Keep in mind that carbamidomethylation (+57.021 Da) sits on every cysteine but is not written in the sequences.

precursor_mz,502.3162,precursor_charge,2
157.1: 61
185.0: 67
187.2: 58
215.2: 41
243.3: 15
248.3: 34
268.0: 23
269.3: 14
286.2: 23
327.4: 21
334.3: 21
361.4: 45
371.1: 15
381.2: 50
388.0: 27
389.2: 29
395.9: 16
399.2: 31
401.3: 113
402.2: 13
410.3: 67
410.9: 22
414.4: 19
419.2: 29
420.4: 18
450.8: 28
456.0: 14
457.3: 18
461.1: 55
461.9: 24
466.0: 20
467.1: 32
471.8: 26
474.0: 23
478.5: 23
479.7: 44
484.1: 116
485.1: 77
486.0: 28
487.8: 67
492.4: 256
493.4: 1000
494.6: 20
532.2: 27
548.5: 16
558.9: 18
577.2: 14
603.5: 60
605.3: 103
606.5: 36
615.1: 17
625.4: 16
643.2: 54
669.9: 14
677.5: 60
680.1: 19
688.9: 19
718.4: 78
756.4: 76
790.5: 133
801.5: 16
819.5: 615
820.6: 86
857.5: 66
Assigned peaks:
493.4 → parent-H2O++
819.5 → y7
492.4 → y4
401.3 → y7-H2O++
605.3 → y5
820.6 → y7 isotope
718.4 → y6
756.4 → b7
185.0 → b2
410.3 → y7++
857.5 → b8
157.1 → a2
381.2 → b4-H2O
399.2 → b4
286.2 → b3
Matches:
- AITLLMITK (secure)
PTMs: none
Precursor mass error: +3.1 ppm
Share of listed intensity explained: 63%
Neutral mass: 1002.618 Da
Residues the ladder does not order: A1-I2, M6-I7

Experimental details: Material from Trypanosoma brucei was analysed. The sample: material: cell lysate; treatment: affinity pull-down with TbUMSBP2 bait; extract: high-salt eluate, SDS-PAGE gel band, tryptic digest. Digestion: trypsin. How were the spectra acquired? On LTQ Orbitrap, using CID. Fragment m/z values are accurate only to about 0.5.